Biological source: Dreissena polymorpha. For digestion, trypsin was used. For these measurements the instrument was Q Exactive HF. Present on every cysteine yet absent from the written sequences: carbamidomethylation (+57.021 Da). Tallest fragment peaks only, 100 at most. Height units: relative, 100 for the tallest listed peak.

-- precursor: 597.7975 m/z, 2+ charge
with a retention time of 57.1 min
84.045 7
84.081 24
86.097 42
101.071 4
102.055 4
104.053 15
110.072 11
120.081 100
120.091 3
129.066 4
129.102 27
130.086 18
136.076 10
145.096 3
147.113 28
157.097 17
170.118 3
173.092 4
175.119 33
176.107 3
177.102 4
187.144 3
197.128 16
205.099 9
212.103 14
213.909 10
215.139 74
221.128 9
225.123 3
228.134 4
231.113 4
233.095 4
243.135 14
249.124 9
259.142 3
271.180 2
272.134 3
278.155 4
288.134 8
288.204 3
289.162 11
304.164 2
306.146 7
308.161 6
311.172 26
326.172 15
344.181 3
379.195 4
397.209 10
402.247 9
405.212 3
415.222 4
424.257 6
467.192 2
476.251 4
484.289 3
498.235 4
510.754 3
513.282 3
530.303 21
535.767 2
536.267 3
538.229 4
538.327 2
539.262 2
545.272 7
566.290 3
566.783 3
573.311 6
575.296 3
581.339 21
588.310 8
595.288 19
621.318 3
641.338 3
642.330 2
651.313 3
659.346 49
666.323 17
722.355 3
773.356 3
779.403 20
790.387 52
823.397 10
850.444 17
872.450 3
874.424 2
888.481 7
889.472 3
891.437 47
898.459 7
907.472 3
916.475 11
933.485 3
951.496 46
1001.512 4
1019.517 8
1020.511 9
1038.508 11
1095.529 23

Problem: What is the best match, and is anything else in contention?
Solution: VGFTMEQLNR
Certainty: fairly confident

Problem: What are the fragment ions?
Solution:
84.045,imm. E-18
86.097,imm. L/I
101.071,imm. Q
102.055,imm. E
104.053,imm. M
120.081,imm. F
129.102,a_2
157.097,b_2
175.119,y_1
177.102,internal GF-28
205.099,internal GF
221.128,internal FT-28
228.134,internal LN
231.113,internal FT-18
233.095,internal TM
249.124,internal FT
272.134,y_2-17
288.134,internal GFT-18
289.162,y_2
304.164,b_3
306.146,internal GFT
402.247,y_3
405.212,b_4
510.754,y_8-18^2
513.282,y_4-17
530.303,y_4
539.262,y_9-18^2
641.338,y_5-18
642.330,y_5-17
659.346,y_5
773.356,y_6-17
790.387,y_6
891.437,y_7
1038.508,y_8
1095.529,y_9